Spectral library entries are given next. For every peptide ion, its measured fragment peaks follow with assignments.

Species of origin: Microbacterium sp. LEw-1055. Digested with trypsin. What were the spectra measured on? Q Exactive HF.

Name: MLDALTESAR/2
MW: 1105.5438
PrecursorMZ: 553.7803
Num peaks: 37
84.04 7 imm E-H2O
86.10 57 imm L/I
99.06 6
102.06 7 imm E
104.05 63 imm M
110.07 5
127.09 18
129.10 9
155.08 10
159.08 5 internal-SA
172.12 49
175.12 38 y1
183.15 7
187.07 7 internal-DA
191.08 21
211.14 6
217.14 100 a2
219.08 15
226.12 6
245.13 10 b2
290.12 5
300.16 6 internal-LDA
302.52 7
303.21 55
325.19 8
333.19 6 y3
360.16 26 b3
531.33 6
563.28 25 y5
605.22 6
630.39 17
676.36 15 y6
729.47 6
747.40 22 y7
843.50 7
862.43 32 y8
1053.64 6
Confidence in the match: 0.99